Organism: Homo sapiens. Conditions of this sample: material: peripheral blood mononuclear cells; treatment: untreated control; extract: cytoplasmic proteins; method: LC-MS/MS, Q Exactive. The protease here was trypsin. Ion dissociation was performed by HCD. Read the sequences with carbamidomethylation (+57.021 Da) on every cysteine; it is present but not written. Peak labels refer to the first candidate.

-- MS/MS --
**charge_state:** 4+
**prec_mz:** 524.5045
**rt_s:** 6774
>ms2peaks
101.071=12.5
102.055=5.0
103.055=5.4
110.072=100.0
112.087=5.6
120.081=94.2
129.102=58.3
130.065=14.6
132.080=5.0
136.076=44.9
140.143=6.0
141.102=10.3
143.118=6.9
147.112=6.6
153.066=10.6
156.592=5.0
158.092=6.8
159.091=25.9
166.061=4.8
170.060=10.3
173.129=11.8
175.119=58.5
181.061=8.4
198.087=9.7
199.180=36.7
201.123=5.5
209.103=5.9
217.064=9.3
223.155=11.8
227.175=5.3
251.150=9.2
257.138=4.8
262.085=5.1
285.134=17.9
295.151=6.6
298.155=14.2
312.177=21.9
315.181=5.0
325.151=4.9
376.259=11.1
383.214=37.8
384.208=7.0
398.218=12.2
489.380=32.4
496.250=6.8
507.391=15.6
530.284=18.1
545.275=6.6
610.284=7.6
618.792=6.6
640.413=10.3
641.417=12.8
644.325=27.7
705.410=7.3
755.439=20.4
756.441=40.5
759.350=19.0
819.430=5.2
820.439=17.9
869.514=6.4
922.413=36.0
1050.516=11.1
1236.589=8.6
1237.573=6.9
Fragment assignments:
mz,ion
175.119,y1 +R
312.177,y2 +H
156.592,y2(2+)
383.214,y3 +A
530.284,y4 +F
644.325,y5 +N
759.350,y6 +D
922.413,y7 +Y
1050.516,y8 +K
1236.589,y9 +W
618.792,y9(2+)
496.250,y11(3+) +HI
545.275,y12(3+) +F
262.085,b2 +M[Oxidation]N
158.092,y1-17
295.151,y2-17
610.284,y9-17(2+)
198.087,b2-64
173.129,int. TV-28
201.123,int. TV
209.103,int. AH
223.155,int. HI-28
251.150,int. HI
257.138,int. FH-28
285.134,int. FH
315.181,int. WK
398.218,int. FHI
110.072,Imm-H
112.087,Imm-R-17
120.081,Imm-F
136.076,Imm-Y
159.091,Imm-W
Assignment: M[Oxidation]NTVFHIWKYDNFAHR
Estimated confidence: firm, 99%
Mods: oxidation on M1; Chemical formula: C97H135N27O24S; Calculated mass: 2093.9894 Da; Error: -0.2 ppm; Share of listed intensity explained: 60%; Protein: Protein NipSnap homolog 3A (NIPSNAP3A, Q9UFN0); Location: 81-96; Taxon: Homo sapiens; Order not shown by the fragments: M1-N2, T3-V4, H6-I7